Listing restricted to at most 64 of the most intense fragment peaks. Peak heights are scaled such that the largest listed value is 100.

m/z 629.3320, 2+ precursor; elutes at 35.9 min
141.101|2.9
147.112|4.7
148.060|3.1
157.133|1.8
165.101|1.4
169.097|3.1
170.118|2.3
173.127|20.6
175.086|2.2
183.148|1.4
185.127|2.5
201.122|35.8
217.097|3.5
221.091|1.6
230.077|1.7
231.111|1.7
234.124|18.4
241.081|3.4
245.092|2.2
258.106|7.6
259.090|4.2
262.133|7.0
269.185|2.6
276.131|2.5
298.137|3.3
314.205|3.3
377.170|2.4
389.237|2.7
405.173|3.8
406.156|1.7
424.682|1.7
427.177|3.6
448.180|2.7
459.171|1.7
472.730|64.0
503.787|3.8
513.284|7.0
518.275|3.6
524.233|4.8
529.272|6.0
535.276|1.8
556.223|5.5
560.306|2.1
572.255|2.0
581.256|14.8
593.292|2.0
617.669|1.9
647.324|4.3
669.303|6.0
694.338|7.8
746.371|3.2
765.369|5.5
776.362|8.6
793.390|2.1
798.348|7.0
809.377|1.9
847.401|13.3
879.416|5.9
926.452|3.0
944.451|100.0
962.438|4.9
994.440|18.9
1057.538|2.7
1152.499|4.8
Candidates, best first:
1. SLIPAEEELEK, 99%
PTMs: none | Precursor mass error: -0.4 ppm | Share of listed intensity explained: 63% | Backbone bonds with an ion: 8 of 10 | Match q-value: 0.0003 | Observed mass: 1256.649 Da | Order not shown by the fragments: S1-L2, L9-E10
Peak assignments:
ion	m/z
internal PA-CO	141.101
y1	147.112
internal PA	169.097
a2	173.127
b2	201.122
internal EE-H2O	241.081
internal EE	259.090
internal PAE	298.137
b3	314.205
y3	389.237
internal PAEE	427.177
internal AEEE	459.171
y8^2	472.730
y4	518.275
y9^2	529.272
internal PAEEE	556.223
y5	647.324
internal PAEEEL	669.303
y6	776.362
y7	847.401
y8-H2O	926.452
y8	944.451
y9	1057.538
Apparently also in the isolation window: NFDNALGFDDK/2 at m/z 628.28, with y4 524.233, y5 581.256, y6 694.338, y7 765.369, y8 879.416, y9 994.440

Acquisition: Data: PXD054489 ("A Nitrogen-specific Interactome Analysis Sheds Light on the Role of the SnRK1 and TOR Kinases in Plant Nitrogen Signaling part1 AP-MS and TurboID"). Species sampled: Arabidopsis thaliana. The enzyme used for digestion was trypsin. The data come from Q Exactive.